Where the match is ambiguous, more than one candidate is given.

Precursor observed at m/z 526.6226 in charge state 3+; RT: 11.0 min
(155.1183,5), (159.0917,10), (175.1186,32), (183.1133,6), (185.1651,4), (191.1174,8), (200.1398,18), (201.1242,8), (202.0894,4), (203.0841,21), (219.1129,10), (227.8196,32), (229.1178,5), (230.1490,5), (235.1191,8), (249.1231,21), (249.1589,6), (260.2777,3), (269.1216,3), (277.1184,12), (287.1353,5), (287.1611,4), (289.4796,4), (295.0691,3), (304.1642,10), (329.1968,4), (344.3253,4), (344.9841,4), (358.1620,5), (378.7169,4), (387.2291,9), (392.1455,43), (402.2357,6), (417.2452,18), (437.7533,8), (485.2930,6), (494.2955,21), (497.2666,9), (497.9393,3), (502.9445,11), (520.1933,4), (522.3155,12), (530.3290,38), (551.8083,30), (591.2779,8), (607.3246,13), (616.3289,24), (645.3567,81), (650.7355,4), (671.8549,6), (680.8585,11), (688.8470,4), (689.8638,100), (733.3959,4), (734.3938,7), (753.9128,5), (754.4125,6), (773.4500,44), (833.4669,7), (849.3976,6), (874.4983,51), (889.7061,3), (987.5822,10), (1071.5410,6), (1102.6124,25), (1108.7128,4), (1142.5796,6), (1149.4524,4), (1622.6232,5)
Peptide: AKFEDLTKDLLER
Confidence: confident
Modifications: none | Elemental formula: C70H116N18O23 | Precursor error: -0.1 ppm | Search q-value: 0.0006 | Measured neutral mass: 1576.846 Da | Residues whose order the peaks leave open: none
Interpreted peaks: y1 = 175.1186; b2-NH3 = 183.1133; b2 = 200.1398; internal-DL-CO = 201.1242; internal-DL = 229.1178; internal-TK = 230.1490; internal-FE-CO = 249.1231; internal-FE = 277.1184; y2-NH3 = 287.1353; y2 = 304.1642; b3-H2O = 329.1968; internal-EDL = 358.1620; y6-NH3(2+) = 378.7169; y6(2+) = 387.2291; internal-FED = 392.1455; y3 = 417.2452; y7(2+) = 437.7533; y8-H2O(2+) = 485.2930; y8(2+) = 494.2955; y12(3+) = 502.9445; y4 = 530.3290; y9(2+) = 551.8083; b5 = 591.2779; y10-H2O(2+) = 607.3246; y10(2+) = 616.3289; y5 = 645.3567; y11-H2O(2+) = 680.8585; y11(2+) = 689.8638; y12(2+) = 753.9128; y12(2+) iso1 = 754.4125; y6 = 773.4500; y7 = 874.4983; y8 = 987.5822; y9 = 1102.6124

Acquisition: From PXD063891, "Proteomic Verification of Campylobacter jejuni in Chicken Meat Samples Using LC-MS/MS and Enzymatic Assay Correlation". Experimental condition: material: bacterial colonies isolated from retail chicken meat; medium: selective agar, microaerobic, 37 °C; extract: whole-cell lysate, in-gel trypsin digest. Digestion was done with trypsin. What were the spectra measured on? Orbitrap Exploris 240.